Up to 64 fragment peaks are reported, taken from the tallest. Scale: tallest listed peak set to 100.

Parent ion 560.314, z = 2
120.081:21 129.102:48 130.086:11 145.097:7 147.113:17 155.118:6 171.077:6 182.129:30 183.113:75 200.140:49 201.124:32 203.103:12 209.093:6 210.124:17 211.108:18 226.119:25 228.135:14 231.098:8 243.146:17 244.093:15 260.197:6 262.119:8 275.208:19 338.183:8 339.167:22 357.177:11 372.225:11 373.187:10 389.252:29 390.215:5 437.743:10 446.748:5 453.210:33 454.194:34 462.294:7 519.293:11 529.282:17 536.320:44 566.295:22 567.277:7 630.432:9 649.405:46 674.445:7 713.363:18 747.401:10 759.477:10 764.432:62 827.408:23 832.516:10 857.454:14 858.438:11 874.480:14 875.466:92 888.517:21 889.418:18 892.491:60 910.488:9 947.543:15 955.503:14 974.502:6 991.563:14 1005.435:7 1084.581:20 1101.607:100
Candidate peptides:
  QVQDLFNKK | 0.99
Chemical formula: C50H82N14O15
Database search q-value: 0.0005
Organism: Homo sapiens
Precursor neutral mass: 1118.613 Da
Order not fixed by the main ion series: none
Fragment annotation:
- Imm-F, 120.081
- y1-H2O, 129.102
- y1-NH3, 130.086
- y1, 147.113
- a2, 200.140
- b2-H2O, 210.124
- b2-NH3, 211.108
- b2, 228.135
- int. NK, 243.146
- int. QD, 244.093
- int. FN, 262.119
- y2, 275.208
- b3-H2O, 338.183
- b3-NH3, 339.167
- int. QDL, 357.177
- y3-NH3, 372.225
- y3, 389.252
- int. FNK, 390.215
- y7-H2O(2+), 437.743
- y7(2+), 446.748
- b4-H2O, 453.210
- b4-NH3, 454.194
- y4-NH3, 519.293
- y4, 536.320
- b5-H2O, 566.295
- b5-NH3, 567.277
- y5, 649.405
- b6-H2O, 713.363
- y6-NH3, 747.401
- y6, 764.432
- b7-H2O, 827.408
- y7-H2O, 874.480
- y7-NH3, 875.466
- y7, 892.491
- b8-H2O, 955.503
- y8, 991.563

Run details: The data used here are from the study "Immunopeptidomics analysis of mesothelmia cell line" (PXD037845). Species: Homo sapiens. Cryomilled cells lysed in IGEPAL buffer; HLA-I complexes captured with W6/32 antibody, eluted with 10% acetic acid, RP-HPLC fractionated into 48 fractions concatenated to 10; nanoLC C18 Orbitrap Fusion DDA, HCD, no enzyme. Protease digestion: not performed. Recorded on Orbitrap Fusion.